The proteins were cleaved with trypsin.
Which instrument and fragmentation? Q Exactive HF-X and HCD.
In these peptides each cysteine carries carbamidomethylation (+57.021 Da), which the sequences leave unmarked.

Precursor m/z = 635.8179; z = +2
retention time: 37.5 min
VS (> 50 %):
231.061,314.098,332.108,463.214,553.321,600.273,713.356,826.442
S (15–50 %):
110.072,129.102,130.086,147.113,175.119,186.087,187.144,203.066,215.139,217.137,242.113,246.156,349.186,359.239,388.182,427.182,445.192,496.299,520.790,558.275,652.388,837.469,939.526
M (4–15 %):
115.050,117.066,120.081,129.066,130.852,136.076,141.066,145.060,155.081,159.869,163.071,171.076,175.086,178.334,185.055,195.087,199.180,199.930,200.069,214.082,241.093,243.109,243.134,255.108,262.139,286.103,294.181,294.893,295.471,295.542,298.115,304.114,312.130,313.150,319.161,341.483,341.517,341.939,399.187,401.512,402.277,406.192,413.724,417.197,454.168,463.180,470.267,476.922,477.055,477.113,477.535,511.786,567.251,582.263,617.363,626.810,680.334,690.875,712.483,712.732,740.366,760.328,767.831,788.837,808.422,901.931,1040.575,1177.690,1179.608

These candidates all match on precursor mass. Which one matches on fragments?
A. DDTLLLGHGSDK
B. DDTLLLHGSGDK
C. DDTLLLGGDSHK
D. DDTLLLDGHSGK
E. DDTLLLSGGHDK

Best fit: B

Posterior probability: 99%
Interpreted peaks: {"147.113": "y1", "262.139": "y2", "319.161": "y3", "406.192": "y4", "463.214": "y5", "600.273": "y6", "713.356": "y7", "826.442": "y8", "413.724": "y8++", "939.526": "y9", "470.267": "y9++", "1040.575": "y10", "520.790": "y10++", "231.061": "b2", "332.108": "b3", "445.192": "b4", "558.275": "b5", "808.422": "b7", "129.102": "y1-H2O", "130.086": "y1-NH3", "388.182": "y4-H2O", "582.263": "y6-H2O", "511.786": "y10-H2O++", "314.098": "b3-H2O", "427.182": "b4-H2O", "203.066": "a2", "304.114": "a3", "417.197": "a4", "626.810": "p-H2O++", "117.066": "internal-GS-CO", "145.060": "internal-GS", "187.144": "internal-TL-CO", "195.087": "internal-HG", "215.139": "internal-TL", "110.072": "imm(H)"}